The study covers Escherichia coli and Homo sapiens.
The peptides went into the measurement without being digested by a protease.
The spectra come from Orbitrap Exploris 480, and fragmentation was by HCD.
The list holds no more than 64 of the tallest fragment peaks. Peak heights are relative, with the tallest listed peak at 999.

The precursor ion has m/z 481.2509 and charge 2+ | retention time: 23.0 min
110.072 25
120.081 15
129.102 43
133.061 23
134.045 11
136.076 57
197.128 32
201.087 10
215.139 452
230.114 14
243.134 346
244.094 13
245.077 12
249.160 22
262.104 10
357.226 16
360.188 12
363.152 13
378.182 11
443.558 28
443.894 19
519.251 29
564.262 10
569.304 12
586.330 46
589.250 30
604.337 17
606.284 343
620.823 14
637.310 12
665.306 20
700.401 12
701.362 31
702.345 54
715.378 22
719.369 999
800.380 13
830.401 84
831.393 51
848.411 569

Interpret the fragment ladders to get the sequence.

Precursor (2+) at m/z 481.2509: neutral mass 960.487 Da.

y series | from C-terminus | start H2O + H+ (19.018):
y1 134.045: +115.027 = D
y2 262.104: +128.059 = Q
y3 363.152: +101.048 = T
y4 519.251: +156.099 = R
y5 606.284: +87.033 = S
y6 719.369: +113.085 = L/I
y7 848.411: +129.042 = E
Last y ion to whole peptide (MH+): 113.08 = L/I

b series, N-terminal residue first, counted from a proton (1.007):
b2 243.134: +242.127 = a mass that would fit E + L/I, or K + N
b(n) 700.401: +457.267 = an unread stretch
How far from the last b ion to MH+ minus water? 243.08 = a mass that would fit D + Q, or E + N, or G + W

The matching sequence is IEISRTQD, which has a calculated mass of 960.488 Da. The masses do not tell L from I, so that choice is not read from the ladders.

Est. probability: 0.99
Labelled peaks: 134.045 is y1; 215.139 is a2; 230.114 is int TQ; 243.134 is b2; 244.094 is y2-18; 245.077 is y2-17; 262.104 is y2; 357.226 is int ISR; 360.188 is y6^2+; 363.152 is y3; 519.251 is y4; 606.284 is y5; 700.401 is b6; 701.362 is y6-18; 702.345 is y6-17; 719.369 is y6; 830.401 is y7-18; 848.411 is y7